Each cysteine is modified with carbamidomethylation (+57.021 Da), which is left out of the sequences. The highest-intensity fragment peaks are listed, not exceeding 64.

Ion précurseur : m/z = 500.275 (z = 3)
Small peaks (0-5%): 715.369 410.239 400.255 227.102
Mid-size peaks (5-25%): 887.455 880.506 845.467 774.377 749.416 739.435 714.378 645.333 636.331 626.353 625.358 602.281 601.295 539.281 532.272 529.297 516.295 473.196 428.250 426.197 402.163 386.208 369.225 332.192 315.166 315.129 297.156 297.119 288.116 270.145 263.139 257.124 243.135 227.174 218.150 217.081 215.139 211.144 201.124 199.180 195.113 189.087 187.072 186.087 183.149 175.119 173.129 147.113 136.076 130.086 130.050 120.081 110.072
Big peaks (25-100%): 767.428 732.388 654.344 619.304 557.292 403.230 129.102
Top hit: KGELEPLLSEANAK
Estimated probability: 0.99
Chemical formula: C65H111N17O23
Explained intensity: 83%
Bonds covered: 11 of 13
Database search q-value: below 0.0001
Source protein: Glutaredoxin domain-containing protein (LOC100305906, C6SX42)
Annotated peaks:
129.10 → y1-H2O
130.09 → y1-NH3
147.11 → y1
183.15 → int. PL-CO
186.09 → int. AN
187.07 → int. GE
189.09 → int. SE-CO
199.18 → int. LL-CO
201.12 → y2-NH3
211.14 → int. PL
215.14 → int. EL-CO
217.08 → int. SE
218.15 → y2
227.10 → int. EP
227.17 → int. LL
243.14 → int. EL
257.12 → int. ANA
270.15 → b5-H2O^2
288.12 → int. SEA
297.12 → int. EAN-H2O
297.16 → b3-H2O
315.13 → int. EAN
315.17 → b3
332.19 → y3
400.26 → a4
402.16 → int. SEAN
403.23 → y4
410.24 → b4-H2O
428.25 → b4
529.30 → a5
532.27 → y5
539.28 → b5-H2O
557.29 → b5
601.30 → y6-H2O
602.28 → y6-NH3
619.30 → y6
626.35 → a6
636.33 → b6-H2O
654.34 → b6
714.38 → y7-H2O
732.39 → y7
739.44 → a7
749.42 → b7-H2O
767.43 → b7
845.47 → y8
880.51 → b8

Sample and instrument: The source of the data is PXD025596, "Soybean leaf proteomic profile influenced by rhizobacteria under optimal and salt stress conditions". Sample origin: Glycine max. Conditions of this sample: material: leaf; setting: growth chamber, vermiculite; time: 28 days after planting. The sample was digested using trypsin. Spectra from Q Exactive HF.